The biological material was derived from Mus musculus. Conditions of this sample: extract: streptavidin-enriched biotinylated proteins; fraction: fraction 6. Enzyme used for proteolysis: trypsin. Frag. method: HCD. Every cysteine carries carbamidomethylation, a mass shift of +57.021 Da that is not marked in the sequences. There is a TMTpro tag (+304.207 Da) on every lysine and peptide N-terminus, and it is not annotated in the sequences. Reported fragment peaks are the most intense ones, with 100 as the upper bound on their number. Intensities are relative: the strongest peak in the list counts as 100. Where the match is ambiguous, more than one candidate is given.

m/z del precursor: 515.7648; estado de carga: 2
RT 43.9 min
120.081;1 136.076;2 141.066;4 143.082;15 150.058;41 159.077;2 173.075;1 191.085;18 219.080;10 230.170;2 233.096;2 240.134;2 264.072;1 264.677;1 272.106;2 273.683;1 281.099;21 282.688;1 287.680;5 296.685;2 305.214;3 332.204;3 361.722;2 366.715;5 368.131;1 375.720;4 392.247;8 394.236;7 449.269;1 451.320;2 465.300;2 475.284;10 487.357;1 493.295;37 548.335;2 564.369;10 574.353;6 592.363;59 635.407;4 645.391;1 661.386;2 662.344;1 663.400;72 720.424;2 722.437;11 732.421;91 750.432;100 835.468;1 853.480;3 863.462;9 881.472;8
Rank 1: STVASMM (99%)
Modifications: only the fixed ones; Formula: C36[13C]7H76N8[15N]2O14S2; Calculated mass: 1029.5159 Da; Precursor error: -0.9 ppm; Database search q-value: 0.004; Measured neutral mass: 1029.515 Da; Stretches of unproven order: none
Ions assigned:
y1 150.058
y2 281.099
y3 368.131
b1 392.247
b2 493.295
b3 592.363
b4 663.400
b5 750.432
b6 881.472
b2-18 475.284
b3-18 574.353
b4-18 645.391
b5-18 732.421
b6-18 863.462
a2 465.300
a3 564.369
a4 635.407
a5 722.437
a6 853.480
internal-AS-18 141.066
internal-AS 159.077
internal-SM-28 191.085
internal-SM 219.080
tag ion 305.214